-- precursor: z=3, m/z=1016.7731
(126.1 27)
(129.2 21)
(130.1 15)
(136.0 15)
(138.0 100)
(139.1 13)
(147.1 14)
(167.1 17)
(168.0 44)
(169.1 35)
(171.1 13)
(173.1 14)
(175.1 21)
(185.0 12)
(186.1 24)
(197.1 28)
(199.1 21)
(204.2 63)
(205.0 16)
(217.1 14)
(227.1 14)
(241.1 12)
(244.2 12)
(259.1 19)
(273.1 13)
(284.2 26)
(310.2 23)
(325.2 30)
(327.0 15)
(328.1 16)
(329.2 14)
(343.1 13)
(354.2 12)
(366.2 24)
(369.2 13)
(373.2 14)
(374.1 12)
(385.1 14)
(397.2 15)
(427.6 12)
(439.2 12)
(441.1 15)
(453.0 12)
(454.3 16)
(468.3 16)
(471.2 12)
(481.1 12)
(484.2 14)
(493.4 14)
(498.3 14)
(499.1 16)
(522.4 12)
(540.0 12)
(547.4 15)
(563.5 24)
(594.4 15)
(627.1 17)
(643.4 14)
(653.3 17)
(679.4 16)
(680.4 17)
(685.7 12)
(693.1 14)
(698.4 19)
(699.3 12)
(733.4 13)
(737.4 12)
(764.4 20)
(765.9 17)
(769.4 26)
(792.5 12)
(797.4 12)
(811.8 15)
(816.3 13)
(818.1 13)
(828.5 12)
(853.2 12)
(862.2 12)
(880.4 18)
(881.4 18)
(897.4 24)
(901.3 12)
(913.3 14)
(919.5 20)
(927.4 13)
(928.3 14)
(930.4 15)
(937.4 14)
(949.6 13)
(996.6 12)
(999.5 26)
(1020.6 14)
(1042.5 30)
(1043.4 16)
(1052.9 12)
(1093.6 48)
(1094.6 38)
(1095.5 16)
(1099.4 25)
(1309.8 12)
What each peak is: 147.1 = y1 +K | 284.2 = y2 +H | 397.2 = y3 +L | 498.3 = y4 +T | 698.4 = y6 +AE | 769.4 = y7 +A | 897.4 = y8 +Q | 996.6 = y9 +V | 1093.6 = y10 +P | 547.4 = y10++ | 328.1 = b3 +TPE | 594.4 = b5 +EH | 764.4 = b7 +GL | 927.4 = b8 +Y | 1042.5 = b9 +D | 1099.4 = b10 +G | 680.4 = y6-H2O | 880.4 = y8-NH3 | 310.2 = b3-H2O | 171.1 = a2 | 136.0 = Y immonium | 1043.4 = b9 13C | 1094.6 = y10 13C
Suggested sequence: TPEEHGLYDGSTDEES(+79.97)GAPVQAAETLHK (favoured, 70%) / TPEEHGLYDGS(+79.97)TDEESGAPVQAAETLHK (outside chance, 15%) / TPEEHGLYDGST(+79.97)DEESGAPVQAAETLHK (outside chance, 15%)
Species: Mus musculus | Neutral mass: 3047.297 Da

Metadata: Sample organism: Mus musculus. Acquisition was done on Orbitrap Fusion Lumos. Low-resolution MS/MS; allow 0.5 m/z on fragment masses.